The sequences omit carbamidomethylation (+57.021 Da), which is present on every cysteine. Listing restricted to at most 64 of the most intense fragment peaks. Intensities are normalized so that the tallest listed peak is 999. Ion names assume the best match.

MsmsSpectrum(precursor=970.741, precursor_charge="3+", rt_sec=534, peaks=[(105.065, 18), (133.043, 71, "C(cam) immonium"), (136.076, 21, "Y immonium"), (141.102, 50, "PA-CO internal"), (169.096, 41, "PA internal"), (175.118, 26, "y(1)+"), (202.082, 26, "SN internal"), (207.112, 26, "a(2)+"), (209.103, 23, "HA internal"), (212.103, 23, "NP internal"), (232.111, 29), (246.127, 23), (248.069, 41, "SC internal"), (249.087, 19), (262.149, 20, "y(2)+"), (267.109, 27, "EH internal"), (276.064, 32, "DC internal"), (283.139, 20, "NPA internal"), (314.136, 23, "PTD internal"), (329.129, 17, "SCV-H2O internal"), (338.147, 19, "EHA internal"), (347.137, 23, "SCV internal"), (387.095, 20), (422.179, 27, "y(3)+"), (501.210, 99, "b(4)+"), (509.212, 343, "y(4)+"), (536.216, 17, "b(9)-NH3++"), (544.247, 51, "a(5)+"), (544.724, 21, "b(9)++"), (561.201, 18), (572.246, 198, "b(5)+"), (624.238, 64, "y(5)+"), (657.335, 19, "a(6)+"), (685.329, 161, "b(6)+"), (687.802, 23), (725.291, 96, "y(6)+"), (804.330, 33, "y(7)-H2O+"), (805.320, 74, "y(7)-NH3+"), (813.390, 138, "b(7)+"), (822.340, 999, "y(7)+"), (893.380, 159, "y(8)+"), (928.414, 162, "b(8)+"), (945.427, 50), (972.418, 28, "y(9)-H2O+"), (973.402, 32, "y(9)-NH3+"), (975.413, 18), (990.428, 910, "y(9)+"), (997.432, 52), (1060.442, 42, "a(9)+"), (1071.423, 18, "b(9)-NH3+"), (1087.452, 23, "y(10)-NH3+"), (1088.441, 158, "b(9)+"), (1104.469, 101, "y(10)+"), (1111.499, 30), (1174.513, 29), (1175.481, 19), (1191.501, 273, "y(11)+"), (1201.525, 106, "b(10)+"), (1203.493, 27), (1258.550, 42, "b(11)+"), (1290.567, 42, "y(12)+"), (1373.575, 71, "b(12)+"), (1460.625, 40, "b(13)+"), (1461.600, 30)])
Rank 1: AYEHALQDCLGDSCVSNPAPTDSCSR
Certainty: 99%
Modified residues: only the fixed ones
Calculated monoisotopic mass: 2909.2015 Da
Explained intensity: 93%
Backbone bonds with an ion: 22 of 25
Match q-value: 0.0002
Measured neutral mass: 2909.201 Da
Order not fixed by the main ion series: A1-H4

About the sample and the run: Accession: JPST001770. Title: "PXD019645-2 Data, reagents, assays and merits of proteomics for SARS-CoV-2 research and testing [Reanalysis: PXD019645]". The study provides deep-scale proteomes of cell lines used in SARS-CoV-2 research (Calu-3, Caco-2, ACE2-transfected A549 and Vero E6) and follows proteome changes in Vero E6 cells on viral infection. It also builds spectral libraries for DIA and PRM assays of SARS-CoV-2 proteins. Protease for the digest: trypsin. Instrument: Orbitrap Fusion Lumos.